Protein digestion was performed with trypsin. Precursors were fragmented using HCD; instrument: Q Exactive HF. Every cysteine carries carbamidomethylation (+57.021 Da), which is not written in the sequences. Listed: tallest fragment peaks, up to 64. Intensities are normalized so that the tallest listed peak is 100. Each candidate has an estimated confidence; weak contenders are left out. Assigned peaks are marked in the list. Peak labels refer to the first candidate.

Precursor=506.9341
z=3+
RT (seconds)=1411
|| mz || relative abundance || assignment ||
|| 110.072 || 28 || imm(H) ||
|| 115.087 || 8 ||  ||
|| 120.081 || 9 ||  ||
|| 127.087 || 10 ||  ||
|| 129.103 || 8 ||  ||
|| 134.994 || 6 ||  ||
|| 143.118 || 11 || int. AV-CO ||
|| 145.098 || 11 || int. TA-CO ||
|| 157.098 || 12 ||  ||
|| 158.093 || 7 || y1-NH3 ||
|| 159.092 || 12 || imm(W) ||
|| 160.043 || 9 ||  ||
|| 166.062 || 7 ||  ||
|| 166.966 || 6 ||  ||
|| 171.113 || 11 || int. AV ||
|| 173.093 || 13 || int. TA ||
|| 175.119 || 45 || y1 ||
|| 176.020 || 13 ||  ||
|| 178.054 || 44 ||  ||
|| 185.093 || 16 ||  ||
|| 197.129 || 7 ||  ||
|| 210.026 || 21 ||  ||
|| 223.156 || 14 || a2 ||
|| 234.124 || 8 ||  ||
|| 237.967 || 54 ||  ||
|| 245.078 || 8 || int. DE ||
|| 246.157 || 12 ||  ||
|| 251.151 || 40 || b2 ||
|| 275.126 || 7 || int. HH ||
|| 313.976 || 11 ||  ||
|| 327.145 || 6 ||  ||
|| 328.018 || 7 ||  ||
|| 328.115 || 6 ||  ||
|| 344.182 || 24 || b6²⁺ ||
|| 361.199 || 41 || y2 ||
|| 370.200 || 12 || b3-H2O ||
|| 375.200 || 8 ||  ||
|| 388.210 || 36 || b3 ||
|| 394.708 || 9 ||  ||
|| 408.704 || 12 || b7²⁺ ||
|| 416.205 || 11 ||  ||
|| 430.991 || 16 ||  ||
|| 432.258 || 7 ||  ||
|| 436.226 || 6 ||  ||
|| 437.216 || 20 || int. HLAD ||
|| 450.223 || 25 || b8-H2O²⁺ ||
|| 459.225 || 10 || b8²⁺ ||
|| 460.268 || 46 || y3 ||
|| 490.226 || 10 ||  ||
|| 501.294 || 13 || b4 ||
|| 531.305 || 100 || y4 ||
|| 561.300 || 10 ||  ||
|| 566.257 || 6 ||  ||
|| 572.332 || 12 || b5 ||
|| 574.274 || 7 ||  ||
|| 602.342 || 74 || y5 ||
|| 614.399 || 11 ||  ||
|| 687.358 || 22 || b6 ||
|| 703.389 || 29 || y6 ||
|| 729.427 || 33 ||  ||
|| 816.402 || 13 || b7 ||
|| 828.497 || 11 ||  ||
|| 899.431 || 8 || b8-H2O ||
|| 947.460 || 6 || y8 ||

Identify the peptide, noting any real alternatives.
LHHLADETAAVWR
How sure: firm, 99%

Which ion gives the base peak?
The signal at m/z 531.305 is annotated y4: the last 4 residues (AVWR), charge 1+.

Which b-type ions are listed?
b2, b3, b4, b5, b6, b7 and b8.